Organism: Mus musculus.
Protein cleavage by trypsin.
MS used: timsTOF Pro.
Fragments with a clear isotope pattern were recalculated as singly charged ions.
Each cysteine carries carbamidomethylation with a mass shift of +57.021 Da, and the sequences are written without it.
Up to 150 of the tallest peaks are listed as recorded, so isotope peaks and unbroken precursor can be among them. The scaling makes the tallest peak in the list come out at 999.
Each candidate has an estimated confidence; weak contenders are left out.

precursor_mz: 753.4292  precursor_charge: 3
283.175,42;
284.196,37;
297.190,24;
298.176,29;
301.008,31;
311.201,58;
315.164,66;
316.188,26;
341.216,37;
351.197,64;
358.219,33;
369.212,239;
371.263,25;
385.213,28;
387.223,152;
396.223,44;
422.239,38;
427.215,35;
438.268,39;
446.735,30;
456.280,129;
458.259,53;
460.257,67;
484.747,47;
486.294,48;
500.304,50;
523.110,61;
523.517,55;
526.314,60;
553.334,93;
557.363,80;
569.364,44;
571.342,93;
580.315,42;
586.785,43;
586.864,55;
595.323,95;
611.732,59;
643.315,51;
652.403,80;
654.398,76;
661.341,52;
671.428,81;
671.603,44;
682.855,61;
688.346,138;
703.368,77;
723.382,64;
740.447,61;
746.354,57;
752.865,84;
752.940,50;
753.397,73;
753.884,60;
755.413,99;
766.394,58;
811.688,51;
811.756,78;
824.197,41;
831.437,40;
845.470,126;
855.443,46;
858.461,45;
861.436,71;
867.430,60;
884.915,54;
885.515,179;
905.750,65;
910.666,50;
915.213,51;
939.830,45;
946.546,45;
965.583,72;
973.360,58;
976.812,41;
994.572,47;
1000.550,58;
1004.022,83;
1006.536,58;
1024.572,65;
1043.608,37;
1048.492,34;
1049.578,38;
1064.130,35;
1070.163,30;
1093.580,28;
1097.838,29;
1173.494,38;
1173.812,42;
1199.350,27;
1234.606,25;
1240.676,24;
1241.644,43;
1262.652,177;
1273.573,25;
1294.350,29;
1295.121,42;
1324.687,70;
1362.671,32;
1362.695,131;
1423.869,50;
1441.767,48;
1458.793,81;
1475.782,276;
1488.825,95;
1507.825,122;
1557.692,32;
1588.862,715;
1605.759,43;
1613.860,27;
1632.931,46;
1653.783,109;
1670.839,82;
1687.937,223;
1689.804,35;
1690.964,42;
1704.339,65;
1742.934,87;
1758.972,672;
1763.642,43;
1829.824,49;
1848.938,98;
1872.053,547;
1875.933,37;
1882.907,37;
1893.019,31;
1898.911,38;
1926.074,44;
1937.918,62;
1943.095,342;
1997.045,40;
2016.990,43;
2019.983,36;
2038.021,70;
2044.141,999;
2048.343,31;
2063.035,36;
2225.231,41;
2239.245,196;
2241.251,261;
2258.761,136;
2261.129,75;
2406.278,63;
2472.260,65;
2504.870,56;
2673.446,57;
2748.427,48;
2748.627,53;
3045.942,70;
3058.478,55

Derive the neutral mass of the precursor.
2257.266 Da, the result of (m/z minus 1.00728) times 3.

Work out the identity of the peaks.
ion	m/z
y5	557.363
y8	885.515
y9	1000.550
y12	1362.695
y13	1475.782
y14	1588.862
y15	1687.937
y16	1758.972
y17	1872.053
y18	1943.095
y19	2044.141
b3	316.188
b4	387.223
b5	500.304
b6	571.342
y18-NH3	1926.074
b3-H2O	298.176
b4-H2O	369.212
b6-H2O	553.334
b7-H2O	652.403
int IAV	284.196

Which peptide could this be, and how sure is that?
{"TLTAIAVILTNFDDGRPLLSK": 0.99}

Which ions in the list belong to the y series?
y5, y8, y9, y12, y13, y14, y15, y16, y17, y18 and y19.